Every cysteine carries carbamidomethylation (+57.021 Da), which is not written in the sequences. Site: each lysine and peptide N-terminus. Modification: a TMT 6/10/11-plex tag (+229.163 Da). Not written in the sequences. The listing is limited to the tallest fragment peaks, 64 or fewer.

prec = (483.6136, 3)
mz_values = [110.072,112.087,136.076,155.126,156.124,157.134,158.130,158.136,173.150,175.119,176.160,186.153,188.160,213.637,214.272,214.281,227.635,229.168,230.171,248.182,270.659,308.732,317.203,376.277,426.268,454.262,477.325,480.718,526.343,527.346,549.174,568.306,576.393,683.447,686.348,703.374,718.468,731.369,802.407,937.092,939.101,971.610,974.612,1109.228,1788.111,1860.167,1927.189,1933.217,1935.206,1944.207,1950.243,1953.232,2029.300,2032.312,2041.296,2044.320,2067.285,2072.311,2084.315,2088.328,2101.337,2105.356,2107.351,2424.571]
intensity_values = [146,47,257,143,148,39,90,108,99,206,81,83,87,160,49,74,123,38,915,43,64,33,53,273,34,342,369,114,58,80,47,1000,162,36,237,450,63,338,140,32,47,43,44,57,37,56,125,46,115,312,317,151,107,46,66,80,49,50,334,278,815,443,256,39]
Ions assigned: y1+ +K (376.277) | y2+ +T (477.325) | y3+ +V (576.393) | y5+ +AA (718.468) | b1+ +S (317.203) | b2+ +H (454.262) | b2++ (227.635) | b3+ +N (568.306) | b4+ +Y (731.369) | b5+ +A (802.407) | a2+ (426.268) | a4+ (703.374) | H immonium (110.072) | Y immonium (136.076) | tag ion (230.171)
Peptide candidates: {"SHNYAAVTK": "very high, 99%"}
Modifications: only the fixed ones
Precursor mass error: +0.0 ppm
Share of listed intensity explained: 43%
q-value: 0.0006
Protein: BRCA2-interacting transcriptional repressor EMSY (EMSY, Q7Z589)
Order not shown by the fragments: none

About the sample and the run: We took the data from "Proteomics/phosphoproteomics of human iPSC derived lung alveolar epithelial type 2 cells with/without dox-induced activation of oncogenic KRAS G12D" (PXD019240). Sampled organism(s): Homo sapiens. Sample conditions: strain: iPSC line with NKX2-1 GFP and SFTPC tdTomato reporters; material: iPSC-derived alveolar epithelial type 2 cells; genotype: doxycycline-inducible KRAS G12D in AAVS1; extract: whole proteome; tmt mix: doxycycline vs vehicle. The digestion used trypsin. Instrument = Q Exactive HF-X. Where isotope peaks gave a fragment's charge, it was converted to its singly charged m/z.